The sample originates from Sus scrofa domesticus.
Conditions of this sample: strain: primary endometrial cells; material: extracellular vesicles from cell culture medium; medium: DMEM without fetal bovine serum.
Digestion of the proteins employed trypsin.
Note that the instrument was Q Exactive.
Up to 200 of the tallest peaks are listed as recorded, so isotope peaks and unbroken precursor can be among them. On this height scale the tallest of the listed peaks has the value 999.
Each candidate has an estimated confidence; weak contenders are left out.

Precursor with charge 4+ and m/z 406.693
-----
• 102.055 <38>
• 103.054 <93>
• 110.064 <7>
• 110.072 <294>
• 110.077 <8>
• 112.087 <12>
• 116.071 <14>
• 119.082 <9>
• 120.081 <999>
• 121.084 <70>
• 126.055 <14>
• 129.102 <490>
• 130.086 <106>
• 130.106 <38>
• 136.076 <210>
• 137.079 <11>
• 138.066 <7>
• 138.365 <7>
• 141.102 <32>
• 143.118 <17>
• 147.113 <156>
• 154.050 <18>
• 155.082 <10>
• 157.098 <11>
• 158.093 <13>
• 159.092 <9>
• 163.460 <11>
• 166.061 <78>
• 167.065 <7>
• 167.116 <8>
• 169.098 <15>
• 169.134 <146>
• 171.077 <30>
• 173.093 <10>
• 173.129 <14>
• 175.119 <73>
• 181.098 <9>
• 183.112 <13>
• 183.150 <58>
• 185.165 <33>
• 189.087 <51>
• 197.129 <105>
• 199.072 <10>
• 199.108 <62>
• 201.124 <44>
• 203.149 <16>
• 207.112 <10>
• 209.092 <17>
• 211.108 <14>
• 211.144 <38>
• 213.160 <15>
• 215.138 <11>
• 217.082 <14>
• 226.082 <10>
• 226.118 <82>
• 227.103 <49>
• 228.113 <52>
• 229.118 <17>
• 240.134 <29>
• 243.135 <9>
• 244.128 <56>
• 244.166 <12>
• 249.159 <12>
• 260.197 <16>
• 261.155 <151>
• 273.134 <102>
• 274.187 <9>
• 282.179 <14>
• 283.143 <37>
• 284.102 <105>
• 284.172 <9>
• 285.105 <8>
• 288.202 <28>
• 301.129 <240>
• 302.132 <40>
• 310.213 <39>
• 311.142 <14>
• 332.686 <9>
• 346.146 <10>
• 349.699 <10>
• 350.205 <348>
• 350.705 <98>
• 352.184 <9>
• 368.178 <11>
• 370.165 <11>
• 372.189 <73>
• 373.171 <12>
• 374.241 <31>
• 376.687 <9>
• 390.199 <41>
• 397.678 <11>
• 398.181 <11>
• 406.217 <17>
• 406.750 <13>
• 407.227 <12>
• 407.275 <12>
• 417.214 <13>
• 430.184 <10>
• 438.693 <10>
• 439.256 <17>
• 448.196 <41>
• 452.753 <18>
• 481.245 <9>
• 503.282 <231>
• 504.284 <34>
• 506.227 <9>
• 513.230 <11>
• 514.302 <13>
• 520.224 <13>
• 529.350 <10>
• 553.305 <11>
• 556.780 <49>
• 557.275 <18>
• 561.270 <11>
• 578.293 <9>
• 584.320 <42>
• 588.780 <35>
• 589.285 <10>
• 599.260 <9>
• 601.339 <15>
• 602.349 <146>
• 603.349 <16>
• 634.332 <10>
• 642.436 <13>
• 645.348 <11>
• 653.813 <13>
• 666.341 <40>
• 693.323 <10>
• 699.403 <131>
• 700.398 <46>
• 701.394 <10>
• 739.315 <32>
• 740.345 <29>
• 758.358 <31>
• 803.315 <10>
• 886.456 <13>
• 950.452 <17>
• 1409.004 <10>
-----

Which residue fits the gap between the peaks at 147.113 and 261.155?
The separation is 114.042, consistent with asparagine (N) at residue mass 114.043.

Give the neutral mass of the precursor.
The neutral mass is 1622.743 Da, from (m/z − 1.00728) × 4.

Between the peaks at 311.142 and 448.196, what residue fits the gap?
gap=137.054; residue=histidine (H); residue mass=137.059

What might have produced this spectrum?
- FYHPEKEDGM(+15.99)LNK, 0.99

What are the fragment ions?
147.113 (y1), 261.155 (y2), 374.241 (y3), 578.293 (y5), 693.323 (y6), 950.452 (y8), 588.780 (y10++), 311.142 (b2), 448.196 (b3), 273.134 (b4++), 739.315 (b12++), 129.102 (y1-H2O), 130.086 (y1-NH3), 244.128 (y2-NH3), 514.302 (y5-CH4SO), 561.270 (y5-NH3), 556.780 (y10-CH4SO++), 430.184 (b3-H2O), 283.143 (a2), 373.171 (internal-KED), 398.181 (internal-YHP), 102.055 (Imm-E), 110.072 (Imm-H), 120.081 (Imm-F), 136.076 (Imm-Y), 121.084 (Imm-F M+1), 130.106 (y1-H2O M+1), 137.079 (Imm-Y M+1), 589.285 (y10++ M+1)

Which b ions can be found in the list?
b2, b3, b4 and b12.

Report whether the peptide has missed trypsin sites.
No cut occurred after K6, so the count is 1.

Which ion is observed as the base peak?
The ion observed at m/z 120.081 is Imm-F. It represents the immonium ion of phenylalanine.

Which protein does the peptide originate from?
Complement C3 (C3, P01025), residues 1490 to 1502; the same sequence is also encoded elsewhere (other genes: 2).